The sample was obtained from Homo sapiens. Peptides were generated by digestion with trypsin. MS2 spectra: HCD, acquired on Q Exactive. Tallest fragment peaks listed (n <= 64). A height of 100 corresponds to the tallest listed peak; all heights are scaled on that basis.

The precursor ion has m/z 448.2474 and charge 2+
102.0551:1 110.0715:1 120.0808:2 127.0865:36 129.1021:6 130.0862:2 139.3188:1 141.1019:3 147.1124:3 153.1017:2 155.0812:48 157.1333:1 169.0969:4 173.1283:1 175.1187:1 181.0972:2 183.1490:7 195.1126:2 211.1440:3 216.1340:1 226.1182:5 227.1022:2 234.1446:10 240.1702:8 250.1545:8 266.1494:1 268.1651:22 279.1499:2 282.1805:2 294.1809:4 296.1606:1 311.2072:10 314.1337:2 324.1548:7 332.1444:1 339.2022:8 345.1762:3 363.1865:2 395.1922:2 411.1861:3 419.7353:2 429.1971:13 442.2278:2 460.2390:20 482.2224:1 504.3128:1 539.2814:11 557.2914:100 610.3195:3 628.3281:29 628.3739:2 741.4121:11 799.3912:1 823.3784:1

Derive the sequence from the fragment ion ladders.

Precursor record: m/z 448.2474 | charge 2+ | neutral mass 894.480 Da.

y ladder, read from the C-terminal end, beginning with water plus a proton (19.018):
y1 147.1124: +128.0946 = K
y2 234.1446: +87.0322 = S
y3 363.1865: +129.0419 = E
y4 460.2390: +97.0525 = P
y5 557.2914: +97.0524 = P
y6 628.3281: +71.0367 = A
y7 741.4121: +113.0840 = L/I
Gap from the last y ion to MH+: 154.08 = a mass that would fit G + P

From a start of one proton (1.007), the b ions read from the N-terminal end:
b2 155.0812: +154.0739 = a mass that would fit G + P
b3 268.1651: +113.0839 = L/I
b4 339.2022: +71.0371 = A

That gives [gap 154.0739]LAPPESK; these steps do not settle the rest. Read L as L or I.

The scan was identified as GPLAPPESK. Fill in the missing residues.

The gap of 154.0739 is GP, calculated 154.074.
Peptide mass: 894.481 Da (calculated).

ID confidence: 99%
Annotation: 102.0551 -> immonium E; 127.0865 -> a2; 129.1021 -> y1-H2O; 130.0862 -> y1-NH3; 141.1019 -> int AP-CO; 147.1124 -> y1; 155.0812 -> b2; 169.0969 -> int AP; 183.1490 -> int PL-CO; 195.1126 -> int PP; 211.1440 -> int PL; 216.1340 -> y2-H2O; 227.1022 -> int PE; 234.1446 -> y2; 240.1702 -> a3; 250.1545 -> b3-H2O; 266.1494 -> int APP; 268.1651 -> b3; 279.1499 -> y5²⁺; 282.1805 -> int PLA; 311.2072 -> a4; 314.1337 -> int PES; 324.1548 -> int PPE; 339.2022 -> b4; 345.1762 -> y3-H2O; 363.1865 -> y3; 395.1922 -> int APPE; 411.1861 -> int PPES; 419.7353 -> y8²⁺; 442.2278 -> y4-H2O; 460.2390 -> y4; 539.2814 -> y5-H2O; 557.2914 -> y5; 610.3195 -> y6-H2O; 628.3281 -> y6; 741.4121 -> y7